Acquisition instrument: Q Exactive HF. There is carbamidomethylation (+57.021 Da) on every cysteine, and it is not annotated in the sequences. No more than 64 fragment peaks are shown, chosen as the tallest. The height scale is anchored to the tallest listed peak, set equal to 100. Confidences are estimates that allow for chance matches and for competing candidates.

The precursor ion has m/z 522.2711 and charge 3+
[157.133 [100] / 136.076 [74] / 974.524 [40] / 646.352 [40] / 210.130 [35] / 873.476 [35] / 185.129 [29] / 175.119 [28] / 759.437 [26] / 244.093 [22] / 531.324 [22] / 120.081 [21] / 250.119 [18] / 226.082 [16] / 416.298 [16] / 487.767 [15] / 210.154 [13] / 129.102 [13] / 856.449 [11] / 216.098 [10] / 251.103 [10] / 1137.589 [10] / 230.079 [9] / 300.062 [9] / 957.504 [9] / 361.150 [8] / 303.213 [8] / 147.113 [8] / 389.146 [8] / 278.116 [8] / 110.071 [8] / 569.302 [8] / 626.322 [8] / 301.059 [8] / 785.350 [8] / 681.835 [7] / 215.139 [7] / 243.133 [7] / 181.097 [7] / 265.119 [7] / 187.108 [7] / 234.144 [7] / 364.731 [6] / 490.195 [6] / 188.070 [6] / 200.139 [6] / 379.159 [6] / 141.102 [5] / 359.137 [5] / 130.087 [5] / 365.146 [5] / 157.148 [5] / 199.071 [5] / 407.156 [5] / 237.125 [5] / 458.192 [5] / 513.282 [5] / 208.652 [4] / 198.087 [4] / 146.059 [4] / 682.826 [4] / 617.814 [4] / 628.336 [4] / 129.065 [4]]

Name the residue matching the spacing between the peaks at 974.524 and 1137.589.
A difference of 163.065 is observed; it matches tyrosine (Y), residue mass 163.063.

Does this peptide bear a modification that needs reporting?
Yes - deamidation on N9.

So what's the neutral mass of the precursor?
1563.791 Da [(m/z − 1.00728) × 3].

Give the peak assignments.
  157.133 a2
  136.076 Imm-Y
  974.524 y8
  646.352 y5
  873.476 y7
  185.129 b2
  175.119 y1
  759.437 y6
  244.093 internal-EN
  531.324 y4
  250.119 internal-NY-CO
  226.082 internal-EN-H2O
  416.298 y3
  487.767 y8^2+
  856.449 y7-NH3
  216.098 internal-TN
  1137.589 y9
  957.504 y8-NH3
  361.150 internal-NYT-H2O
  303.213 y2
  389.146 internal-ENY-H2O
  278.116 internal-NY
  569.302 y9^2+
  626.322 y10^2+
  681.835 y11-H2O^2+
  215.139 internal-LE-CO
  243.133 internal-LE
  265.119 internal-YT
  200.139 y3-NH3^2+
  379.159 internal-NYT
  407.156 internal-ENY
  237.125 internal-YT-CO
  458.192 internal-NIN[Deamidated]D
  208.652 y3^2+
  198.087 internal-TN-H2O
  628.336 y5-H2O

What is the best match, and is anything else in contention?
  ALENYTNIN[Deamidated]DIKR [99%]

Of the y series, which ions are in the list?
y1, y2, y3, y4, y5, y6, y7, y8, y9 and y10.

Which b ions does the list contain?
b2.

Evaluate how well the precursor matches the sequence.
Calculated m/z: 522.2704; error: +1.4 ppm.